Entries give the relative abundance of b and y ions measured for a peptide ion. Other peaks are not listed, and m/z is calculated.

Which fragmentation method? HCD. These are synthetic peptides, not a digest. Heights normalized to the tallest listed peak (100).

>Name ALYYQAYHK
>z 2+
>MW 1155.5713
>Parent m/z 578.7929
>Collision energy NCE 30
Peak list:
147.113 : 22 y(1)
185.128 : 47 b(2)
284.172 : 33 y(2)
348.192 : 24 b(3)
405.201 : 9 y(6) 2+
447.235 : 17 y(3)
486.732 : 47 y(7) 2+
505.740 : 2 b(8) 2+
518.272 : 29 y(4)
543.274 : 13 y(8) 2+
646.331 : 41 y(5)
809.394 : 88 y(6)
972.457 : 100 y(7)
END

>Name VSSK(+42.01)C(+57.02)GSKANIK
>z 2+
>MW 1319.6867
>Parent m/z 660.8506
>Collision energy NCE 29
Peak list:
147.113 : 24 y(1)
187.108 : 8 b(2)
260.197 : 15 y(2)
374.240 : 5 y(3)
444.245 : 5 b(4)
445.277 : 8 y(4)
524.284 : 31 y(9) 2+
531.256 : 15 b(10) 2+
567.800 : 99 y(10) 2+
587.798 : 7 b(11) 2+
611.316 : 100 y(11) 2+
717.425 : 35 y(7)
877.456 : 77 y(8)
1047.562 : 12 y(9)
1061.504 : 22 b(10)
1134.594 : 21 y(10)
1174.589 : 16 b(11)
END

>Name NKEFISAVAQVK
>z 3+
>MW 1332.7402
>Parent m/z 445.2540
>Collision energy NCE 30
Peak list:
147.113 : 13 y(1)
246.181 : 15 y(2)
272.676 : 7 y(5) 2+
308.195 : 2 y(6) 2+
372.188 : 17 b(3)
374.240 : 10 y(3)
445.277 : 100 y(4)
519.256 : 62 b(4)
544.345 : 57 y(5)
615.382 : 30 y(6)
632.340 : 17 b(5)
702.414 : 47 y(7)
719.372 : 10 b(6)
790.409 : 19 b(7)
815.499 : 3 y(8)
END

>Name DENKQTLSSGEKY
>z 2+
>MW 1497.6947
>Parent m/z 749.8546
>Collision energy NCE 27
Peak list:
182.081 : 6 y(1)
245.077 : 43 b(2)
310.176 : 76 y(2)
359.120 : 22 b(3)
439.219 : 6 y(3)
487.215 : 22 b(4)
496.240 : 24 y(4)
570.798 : 22 y(10) 2+
583.272 : 34 y(5)
595.270 : 1 b(11) 2+
615.273 : 34 b(5)
627.820 : 100 y(11) 2+
659.318 : 15 b(12) 2+
670.304 : 69 y(6)
692.341 : 50 y(12) 2+
716.321 : 21 b(6)
783.388 : 29 y(7)
829.405 : 26 b(7)
884.436 : 54 y(8)
916.437 : 10 b(8)
1003.469 : 4 b(9)
1012.495 : 49 y(9)
1060.491 : 4 b(10)
1140.589 : 12 y(10)
1189.533 : 31 b(11)
1254.632 : 4 y(11)
END

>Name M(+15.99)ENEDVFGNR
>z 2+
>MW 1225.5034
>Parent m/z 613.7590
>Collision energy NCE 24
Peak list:
175.119 : 8 y(1)
277.085 : 52 b(2)
289.162 : 6 y(2)
346.183 : 64 y(3)
391.128 : 20 b(3)
475.720 : 3 y(8) 2+
493.252 : 100 y(4)
520.171 : 19 b(4)
592.320 : 32 y(5)
635.198 : 18 b(5)
707.347 : 44 y(6)
734.266 : 16 b(6)
836.390 : 33 y(7)
881.335 : 8 b(7)
938.356 : 2 b(8)
950.433 : 77 y(8)
1052.399 : 2 b(9)
1079.475 : 12 y(9)
END

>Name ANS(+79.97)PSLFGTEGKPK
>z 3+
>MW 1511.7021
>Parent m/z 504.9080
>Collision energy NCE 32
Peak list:
147.113 : 11 y(1)
186.087 : 29 b(2)
244.166 : 65 y(2)
279.666 : 2 y(5) 2+
330.190 : 18 y(6) 2+
353.086 : 19 b(3)
358.701 : 15 y(7) 2+
372.261 : 3 y(3)
429.282 : 68 y(4)
432.235 : 14 y(8) 2+
532.293 : 4 y(10) 2+
537.170 : 6 b(5)
558.325 : 60 y(5)
580.819 : 28 y(11) 2+
650.255 : 9 b(6)
659.372 : 31 y(6)
716.394 : 100 y(7)
721.340 : 3 y(13) 2+
863.462 : 36 y(8)
976.546 : 9 y(9)
1063.578 : 5 y(10)
END

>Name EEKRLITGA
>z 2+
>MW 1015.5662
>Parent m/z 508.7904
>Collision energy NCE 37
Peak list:
147.076 : 100 y(2)
248.124 : 73 y(3)
259.092 : 7 b(2)
328.690 : 4 b(5) 2+
361.208 : 13 y(4)
379.748 : 20 y(7) 2+
385.232 : 4 b(6) 2+
435.756 : 4 b(7) 2+
444.269 : 13 y(8) 2+
464.267 : 22 b(8) 2+
543.289 : 29 b(4)
630.393 : 38 y(6)
656.373 : 33 b(5)
758.488 : 62 y(7)
769.457 : 51 b(6)
870.504 : 7 b(7)
887.531 : 13 y(8)
927.526 : 11 b(8)
END

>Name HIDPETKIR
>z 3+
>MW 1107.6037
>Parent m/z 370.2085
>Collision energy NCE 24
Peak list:
175.119 : 4 y(1)
208.653 : 2 y(3) 2+
251.150 : 9 b(2)
259.176 : 21 y(4) 2+
288.203 : 14 y(2)
366.177 : 57 b(3)
372.224 : 100 y(6) 2+
416.298 : 12 y(3)
429.738 : 5 y(7) 2+
463.230 : 7 b(4)
486.280 : 2 y(8) 2+
517.346 : 28 y(4)
592.273 : 11 b(5)
646.388 : 10 y(5)
743.441 : 3 y(6)
END

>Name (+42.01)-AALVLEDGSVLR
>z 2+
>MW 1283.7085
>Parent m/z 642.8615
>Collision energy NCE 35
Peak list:
175.119 : 12 y(1)
185.092 : 31 b(2)
288.203 : 6 y(2)
298.176 : 100 b(3)
387.271 : 3 y(3)
397.245 : 36 b(4)
474.303 : 4 y(4)
510.329 : 4 b(5)
531.325 : 45 y(5)
646.352 : 29 y(6)
775.394 : 51 y(7)
888.479 : 96 y(8)
987.547 : 44 y(9)
1100.631 : 3 y(10)
END

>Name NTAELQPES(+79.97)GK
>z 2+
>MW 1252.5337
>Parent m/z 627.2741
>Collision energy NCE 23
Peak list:
147.113 : 3 y(1)
216.098 : 51 b(2)
287.135 : 11 b(3)
371.133 : 4 y(3)
416.178 : 35 b(4)
519.729 : 4 y(9) 2+
529.262 : 19 b(5)
570.253 : 7 y(10) 2+
597.228 : 100 y(5)
657.320 : 28 b(6)
725.287 : 9 y(6)
838.371 : 31 y(7)
967.413 : 24 y(8)
1038.450 : 54 y(9)
END

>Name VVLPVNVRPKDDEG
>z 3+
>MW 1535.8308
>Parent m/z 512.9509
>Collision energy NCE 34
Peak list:
199.144 : 38 b(2)
312.228 : 2 b(3)
515.252 : 6 y(9) 2+
564.786 : 8 y(10) 2+
613.312 : 100 y(11) 2+
660.284 : 6 y(6)
669.854 : 33 y(12) 2+
719.388 : 1 y(13) 2+
816.385 : 4 y(7)
915.453 : 4 y(8)
1029.496 : 19 y(9)
1128.564 : 10 y(10)
1225.617 : 6 y(11)
END

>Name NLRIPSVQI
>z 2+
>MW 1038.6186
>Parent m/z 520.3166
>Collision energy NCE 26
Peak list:
132.102 : 10 y(1)
228.134 : 10 b(2)
260.160 : 23 y(2)
297.690 : 2 b(5) 2+
341.206 : 5 b(6) 2+
359.229 : 2 y(3)
384.235 : 9 b(3)
390.740 : 14 b(7) 2+
446.261 : 7 y(4)
454.769 : 31 b(8) 2+
497.319 : 25 b(4)
543.314 : 11 y(5)
594.372 : 2 b(5)
656.398 : 2 y(6)
681.404 : 44 b(6)
780.473 : 100 b(7)
812.499 : 7 y(7)
908.531 : 30 b(8)
END

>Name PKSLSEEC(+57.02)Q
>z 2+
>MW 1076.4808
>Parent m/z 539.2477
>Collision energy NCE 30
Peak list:
147.076 : 100 y(1)
226.155 : 26 b(2)
307.107 : 69 y(2)
313.187 : 8 b(3)
386.198 : 9 b(7) 2+
426.271 : 17 b(4)
436.150 : 8 y(3)
466.213 : 17 b(8) 2+
513.303 : 11 b(5)
565.192 : 3 y(4)
642.346 : 18 b(6)
652.224 : 9 y(5)
765.308 : 1 y(6)
771.388 : 40 b(7)
852.340 : 3 y(7)
931.419 : 39 b(8)
980.435 : 8 y(8)
END